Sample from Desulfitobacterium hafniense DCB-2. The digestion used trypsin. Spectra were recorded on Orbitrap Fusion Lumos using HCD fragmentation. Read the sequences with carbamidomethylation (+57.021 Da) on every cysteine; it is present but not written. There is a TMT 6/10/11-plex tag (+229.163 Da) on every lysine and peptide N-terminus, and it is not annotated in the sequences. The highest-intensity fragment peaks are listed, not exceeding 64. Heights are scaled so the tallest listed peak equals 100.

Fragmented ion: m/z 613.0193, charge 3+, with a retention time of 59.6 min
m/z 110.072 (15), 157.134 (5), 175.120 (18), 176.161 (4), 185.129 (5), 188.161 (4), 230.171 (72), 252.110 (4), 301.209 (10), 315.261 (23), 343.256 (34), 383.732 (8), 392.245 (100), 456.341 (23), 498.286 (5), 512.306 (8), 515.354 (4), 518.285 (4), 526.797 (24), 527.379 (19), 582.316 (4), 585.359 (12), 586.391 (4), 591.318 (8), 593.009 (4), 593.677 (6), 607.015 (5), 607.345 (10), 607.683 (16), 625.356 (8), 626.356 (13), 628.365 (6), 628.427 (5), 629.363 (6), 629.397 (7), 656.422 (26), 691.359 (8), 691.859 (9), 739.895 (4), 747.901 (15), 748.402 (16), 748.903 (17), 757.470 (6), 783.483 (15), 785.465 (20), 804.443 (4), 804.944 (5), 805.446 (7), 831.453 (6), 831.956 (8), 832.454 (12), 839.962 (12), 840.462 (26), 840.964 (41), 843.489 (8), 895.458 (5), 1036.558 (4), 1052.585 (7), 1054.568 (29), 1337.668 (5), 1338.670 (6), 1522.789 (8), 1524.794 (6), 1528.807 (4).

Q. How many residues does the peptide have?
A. A total of 12 residues.

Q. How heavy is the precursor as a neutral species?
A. 1836.036 Da, which is the difference m/z − 1.00728 multiplied by 3.

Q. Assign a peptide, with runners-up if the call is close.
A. ILAEEGPDHNKR (prob. 99%)

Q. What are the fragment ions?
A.
y1 175.12
y4 783.48
y4²⁺ 392.25
y6²⁺ 498.29
y7 1052.59
y7²⁺ 526.80
y8²⁺ 591.32
y10²⁺ 691.36
y11²⁺ 747.90
b1 343.26
b2 456.34
b3 527.38
b4 656.42
b5 785.47
b8 1054.57
y2-NH3 515.35
y3-NH3 629.40
y4-NH3²⁺ 383.73
y7-NH3²⁺ 518.29
y8-H2O²⁺ 582.32
b8-H2O 1036.56
a1 315.26
a4 628.43
a5 757.47
prec-H2O³⁺ 607.02
prec-NH3³⁺ 607.35
internal LA-CO 157.13
internal LA 185.13
internal HN 252.11
immonium H 110.07
whole tag 230.17
prec-NH3³⁺+i 607.68
y10²⁺+i 691.86
y11²⁺+i 748.40
y11²⁺+2i 748.90

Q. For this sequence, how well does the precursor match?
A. Computed m/z 613.0159, giving +5.5 ppm error.

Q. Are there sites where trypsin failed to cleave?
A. The peptide has 1, after K11.

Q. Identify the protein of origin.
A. Ribonuclease 3 (rnc, B8FRR9), residues 210 to 221.

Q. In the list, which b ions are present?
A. b1, b2, b3, b4, b5 and b8.